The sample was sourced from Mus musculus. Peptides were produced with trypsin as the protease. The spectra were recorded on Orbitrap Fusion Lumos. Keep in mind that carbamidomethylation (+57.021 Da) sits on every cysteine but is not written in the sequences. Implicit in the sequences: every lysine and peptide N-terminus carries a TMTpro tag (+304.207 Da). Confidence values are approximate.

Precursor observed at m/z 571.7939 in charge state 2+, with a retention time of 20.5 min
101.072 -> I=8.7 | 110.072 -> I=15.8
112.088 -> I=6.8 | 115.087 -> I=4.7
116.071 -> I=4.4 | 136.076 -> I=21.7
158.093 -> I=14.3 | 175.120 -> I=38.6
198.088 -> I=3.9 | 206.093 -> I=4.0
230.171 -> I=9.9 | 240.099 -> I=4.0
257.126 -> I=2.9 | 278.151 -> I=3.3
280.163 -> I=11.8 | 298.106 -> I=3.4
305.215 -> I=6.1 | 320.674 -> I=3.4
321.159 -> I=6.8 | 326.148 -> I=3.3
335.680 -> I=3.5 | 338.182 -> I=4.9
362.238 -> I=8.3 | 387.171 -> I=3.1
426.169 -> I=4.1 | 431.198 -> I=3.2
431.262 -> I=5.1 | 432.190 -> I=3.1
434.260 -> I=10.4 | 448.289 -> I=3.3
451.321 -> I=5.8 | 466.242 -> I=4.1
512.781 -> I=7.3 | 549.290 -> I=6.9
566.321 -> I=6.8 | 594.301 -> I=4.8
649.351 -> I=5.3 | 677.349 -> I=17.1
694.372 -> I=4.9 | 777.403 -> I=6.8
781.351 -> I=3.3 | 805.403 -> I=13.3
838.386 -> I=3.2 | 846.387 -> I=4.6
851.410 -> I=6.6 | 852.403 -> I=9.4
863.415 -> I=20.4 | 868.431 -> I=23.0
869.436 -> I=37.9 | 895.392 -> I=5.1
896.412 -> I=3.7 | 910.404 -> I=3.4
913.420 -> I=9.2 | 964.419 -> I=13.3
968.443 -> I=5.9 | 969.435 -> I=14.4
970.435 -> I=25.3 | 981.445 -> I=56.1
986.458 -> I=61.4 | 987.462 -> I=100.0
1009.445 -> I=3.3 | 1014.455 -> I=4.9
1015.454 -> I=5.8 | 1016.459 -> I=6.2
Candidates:
1. EDAGQYR | 95%
PTMs: only the fixed ones
Chemical formula: C42[13C]7H76N12[15N]2O17
Calculated mass: 1141.5688 Da
Precursor mass error: +3.9 ppm
Matched intensity: 23%
Species: Mus musculus
Observed mass: 1141.573 Da
Stretches of unproven order: A3-G4
Marked peaks:
101.072 → imm(Q)
112.088 → imm(R-NH3)
136.076 → imm(Y)
158.093 → y1-NH3
175.120 → y1
305.215 → intact tag
321.159 → y2-NH3
338.182 → y2
434.260 → b1
466.242 → y3
549.290 → b2
594.301 → y5
649.351 → a4
677.349 → b4
805.403 → b5